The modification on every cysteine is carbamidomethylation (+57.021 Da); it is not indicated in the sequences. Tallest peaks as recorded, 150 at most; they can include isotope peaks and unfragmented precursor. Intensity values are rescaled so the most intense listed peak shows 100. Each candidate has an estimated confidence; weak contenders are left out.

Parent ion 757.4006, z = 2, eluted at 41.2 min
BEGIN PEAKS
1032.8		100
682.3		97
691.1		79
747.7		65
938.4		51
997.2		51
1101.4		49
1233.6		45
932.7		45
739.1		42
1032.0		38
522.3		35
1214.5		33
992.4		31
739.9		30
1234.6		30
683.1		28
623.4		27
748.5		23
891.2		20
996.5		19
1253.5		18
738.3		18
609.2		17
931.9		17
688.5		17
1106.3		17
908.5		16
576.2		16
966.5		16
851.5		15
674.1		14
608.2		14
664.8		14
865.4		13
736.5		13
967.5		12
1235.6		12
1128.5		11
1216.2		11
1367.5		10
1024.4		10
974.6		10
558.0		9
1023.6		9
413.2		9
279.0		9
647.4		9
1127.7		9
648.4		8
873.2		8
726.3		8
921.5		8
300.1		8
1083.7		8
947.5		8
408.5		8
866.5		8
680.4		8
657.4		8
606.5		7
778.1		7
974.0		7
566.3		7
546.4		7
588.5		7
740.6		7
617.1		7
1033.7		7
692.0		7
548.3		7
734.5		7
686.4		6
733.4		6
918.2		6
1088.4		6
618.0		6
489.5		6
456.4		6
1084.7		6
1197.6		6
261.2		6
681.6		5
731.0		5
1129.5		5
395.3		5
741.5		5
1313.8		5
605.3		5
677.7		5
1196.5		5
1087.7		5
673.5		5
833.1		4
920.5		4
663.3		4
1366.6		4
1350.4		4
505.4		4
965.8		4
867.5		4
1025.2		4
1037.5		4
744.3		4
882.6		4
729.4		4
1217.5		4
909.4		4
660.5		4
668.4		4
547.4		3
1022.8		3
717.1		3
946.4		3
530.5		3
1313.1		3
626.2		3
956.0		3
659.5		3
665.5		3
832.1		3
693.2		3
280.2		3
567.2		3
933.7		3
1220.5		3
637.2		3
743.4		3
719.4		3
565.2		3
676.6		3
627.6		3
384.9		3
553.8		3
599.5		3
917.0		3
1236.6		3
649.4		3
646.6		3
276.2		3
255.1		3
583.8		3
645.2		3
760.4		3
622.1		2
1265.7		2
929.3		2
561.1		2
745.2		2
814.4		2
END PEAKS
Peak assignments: 522.3 [y4], 623.4 [y5 +T], 736.5 [y6 +L], 851.5 [y7 +D], 938.4 [y8 +S], 1101.4 [y9 +Y], 1214.5 [y10 +L], 300.1 [b3 +SLV], 413.2 [b4 +L], 576.2 [b5 +Y], 663.3 [b6 +S], 891.2 [b8 +DL], 992.4 [b9 +T], 1106.3 [b10 +N], 1253.5 [b11 +F], 1367.5 [b12 +N], 1196.5 [y10-H2O], 558.0 [b5-H2O], 645.2 [b6-H2O], 1088.4 [b10-H2O], 548.3 [a5]
Peptide call: SLVLYSDLTNFNK - confident
Calculated mass: 1512.7824 Da; Precursor error: +2.8 ppm; Share of listed intensity explained: 22%; Backbone bonds with an ion: 10 of 12

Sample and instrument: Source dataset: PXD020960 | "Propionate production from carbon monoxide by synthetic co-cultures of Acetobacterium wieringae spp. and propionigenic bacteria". Organisms in this study: Acetobacterium wieringae and Anaerotignum neopropionicum DSM 3847. The sample: strain: Acetobacterium wieringae strain JM + Anaerotignum neopropionicum DSM 3847; material: cell pellet; treatment: carbon monoxide with 20 mM acetate; medium: basal medium with 1 mM formate, 0.1 g/L yeast extract, 20 mM acetate, CO/N2/CO2 (50:30:20) headspace; time: day 15; extract: SDS lysate, in-gel trypsin digest; fraction: gel slice 2. Proteolysis: trypsin. Data were collected with CID fragmentation on LTQ Orbitrap. MS2 resolution: low (0.5 m/z tolerance).